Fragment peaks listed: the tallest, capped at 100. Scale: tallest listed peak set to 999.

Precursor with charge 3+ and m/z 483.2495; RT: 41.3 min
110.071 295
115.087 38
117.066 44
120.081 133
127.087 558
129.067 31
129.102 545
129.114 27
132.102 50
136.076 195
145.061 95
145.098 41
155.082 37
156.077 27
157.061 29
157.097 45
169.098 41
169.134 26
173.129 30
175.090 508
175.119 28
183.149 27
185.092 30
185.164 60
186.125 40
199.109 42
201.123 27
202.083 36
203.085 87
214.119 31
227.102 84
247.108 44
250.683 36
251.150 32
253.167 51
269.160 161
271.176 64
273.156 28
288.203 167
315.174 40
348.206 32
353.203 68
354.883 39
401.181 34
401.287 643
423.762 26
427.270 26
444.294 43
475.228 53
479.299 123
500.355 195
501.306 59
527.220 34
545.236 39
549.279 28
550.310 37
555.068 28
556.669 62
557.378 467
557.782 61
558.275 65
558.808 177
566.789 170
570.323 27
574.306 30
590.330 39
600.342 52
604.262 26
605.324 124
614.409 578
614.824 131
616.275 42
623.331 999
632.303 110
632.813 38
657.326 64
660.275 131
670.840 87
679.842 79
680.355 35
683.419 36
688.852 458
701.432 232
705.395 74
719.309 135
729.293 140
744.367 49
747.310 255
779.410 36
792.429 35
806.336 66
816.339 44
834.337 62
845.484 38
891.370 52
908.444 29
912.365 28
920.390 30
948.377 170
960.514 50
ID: AMERDGSSGGVIRL 99%
Theoretical neutral mass: 1446.7249 Da; Error: +1.2 ppm; Bond coverage: 13 of 13; Organism: Homo sapiens; Observed mass: 1446.727 Da; Residues whose order the peaks leave open: none
Fragment assignments: 132.10 y(1)+, 288.20 y(2)+, 401.29 y(3)+, 500.36 y(4)+, 250.68 y(4)++, 557.38 y(5)+, 701.43 y(7)+, 845.48 y(9)+, 960.51 y(10)+, 558.81 y(11)++, 623.33 y(12)++, 688.85 y(13)++, 203.09 b(2)+, 660.28 b(6)+, 747.31 b(7)+, 834.34 b(8)+, 891.37 b(9)+, 948.38 b(10)+, 271.18 y(2)-NH3+, 683.42 y(7)-H2O+, 614.82 y(12)-NH3++, 679.84 y(13)-H2O++, 729.29 b(7)-H2O+, 816.34 b(8)-H2O+, 175.09 a(2)+, 920.39 a(10)+, 117.07 internal GS-CO, 129.10 internal GV-CO, 145.06 internal GS, 157.10 internal GV, 202.08 internal SGG, 214.12 internal GGV, 401.18 internal ERD, 129.11 imm(R)

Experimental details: The study covers Escherichia coli and Homo sapiens. Conditions of this sample: strain: A549; material: cells. Keep in mind that nobody digested this sample with a protease before measuring it. Fragmentation by HCD; spectra measured on Orbitrap Exploris 480.